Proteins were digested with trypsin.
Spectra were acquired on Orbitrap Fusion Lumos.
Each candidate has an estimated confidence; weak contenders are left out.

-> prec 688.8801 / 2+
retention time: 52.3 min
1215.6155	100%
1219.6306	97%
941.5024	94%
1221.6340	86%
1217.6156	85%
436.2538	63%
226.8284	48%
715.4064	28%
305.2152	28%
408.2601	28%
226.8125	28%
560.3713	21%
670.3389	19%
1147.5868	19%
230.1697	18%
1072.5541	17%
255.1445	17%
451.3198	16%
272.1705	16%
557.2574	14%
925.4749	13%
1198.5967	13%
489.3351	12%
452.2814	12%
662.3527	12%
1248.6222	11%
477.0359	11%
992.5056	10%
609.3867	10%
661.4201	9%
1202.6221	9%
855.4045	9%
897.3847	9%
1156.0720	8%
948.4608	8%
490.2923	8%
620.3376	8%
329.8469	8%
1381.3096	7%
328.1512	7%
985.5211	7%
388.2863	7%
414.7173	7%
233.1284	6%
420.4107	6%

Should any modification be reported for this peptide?
The answer is yes: a TMTpro tag on the N-terminus.

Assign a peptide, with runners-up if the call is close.
[TMTpro]-MPETTQIPR
P(correct): 0.98

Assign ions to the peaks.
272.1705 = y2+, 715.4064 = y6+, 941.5024 = y8+, 436.2538 = b1+, 662.3527 = b3+, 992.5056 = b6+, 255.1445 = y2-NH3+, 408.2601 = a1+, 328.1512 = int. PET, 557.2574 = int. PETTQ, 670.3389 = int. PETTQI, 305.2152 = whole tag

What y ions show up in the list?
y2, y6 and y8.